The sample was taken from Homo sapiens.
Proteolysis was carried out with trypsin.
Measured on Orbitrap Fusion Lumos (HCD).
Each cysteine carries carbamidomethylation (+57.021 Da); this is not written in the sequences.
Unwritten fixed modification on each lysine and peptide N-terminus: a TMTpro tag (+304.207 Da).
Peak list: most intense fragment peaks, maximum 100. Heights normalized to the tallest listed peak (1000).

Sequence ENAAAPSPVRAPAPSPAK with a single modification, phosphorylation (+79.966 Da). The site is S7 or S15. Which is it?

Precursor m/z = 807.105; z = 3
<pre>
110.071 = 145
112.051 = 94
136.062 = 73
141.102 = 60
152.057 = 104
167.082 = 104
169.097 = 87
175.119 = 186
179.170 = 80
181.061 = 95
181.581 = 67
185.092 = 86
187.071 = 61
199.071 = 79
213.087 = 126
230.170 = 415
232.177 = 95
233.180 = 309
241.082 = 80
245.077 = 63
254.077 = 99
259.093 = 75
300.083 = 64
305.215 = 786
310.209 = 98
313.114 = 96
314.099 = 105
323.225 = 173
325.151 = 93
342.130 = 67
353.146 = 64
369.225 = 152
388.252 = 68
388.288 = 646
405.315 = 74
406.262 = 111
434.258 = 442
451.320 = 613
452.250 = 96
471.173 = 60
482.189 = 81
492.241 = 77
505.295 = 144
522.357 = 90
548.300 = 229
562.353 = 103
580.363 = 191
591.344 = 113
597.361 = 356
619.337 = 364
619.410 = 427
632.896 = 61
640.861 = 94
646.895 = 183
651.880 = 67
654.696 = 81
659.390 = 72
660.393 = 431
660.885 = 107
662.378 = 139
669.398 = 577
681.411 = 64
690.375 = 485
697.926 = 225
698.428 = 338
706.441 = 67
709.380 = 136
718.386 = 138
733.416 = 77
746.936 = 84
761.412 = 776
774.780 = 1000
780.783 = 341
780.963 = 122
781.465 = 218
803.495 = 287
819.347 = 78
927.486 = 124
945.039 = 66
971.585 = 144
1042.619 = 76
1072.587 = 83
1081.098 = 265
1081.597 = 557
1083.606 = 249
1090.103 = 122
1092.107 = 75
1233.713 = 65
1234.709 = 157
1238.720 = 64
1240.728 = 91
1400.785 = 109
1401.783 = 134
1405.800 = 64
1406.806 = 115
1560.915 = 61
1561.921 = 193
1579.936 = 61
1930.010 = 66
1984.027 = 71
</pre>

The modification resides on S7; written in full, ENAAAPS[Phospho]PVRAPAPSPAK. Localization to S7 is in line with y_11++ at 697.926, y_5+ at 803.495 and y_7+ at 971.585; localization to S15 is not.

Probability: 99%
Annotated peaks: 305.22 = cleaved tag | 761.41 = b_5+ | 451.32 = y_1+ | 690.38 = b_4+ | 434.26 = b_1+ | 619.41 = y_3+ | 619.34 = b_3+ | 698.43 = y_11++ iso1 | 803.50 = y_5+ | 548.30 = b_2+ | 697.93 = y_11++ | 781.47 = y_13-H3PO4++ iso1 | 971.59 = y_7+ | 662.38 = a_4+ | 927.49 = b_7-H3PO4+ | 780.96 = y_13-H3PO4++ | 591.34 = a_3+ | 406.26 = a_1+ | 310.21 = y_3++ | 522.36 = y_2+ | 733.42 = a_5+ | 1042.62 = y_8+ | 706.44 = y_4+ | 1560.92 = y_13-H3PO4+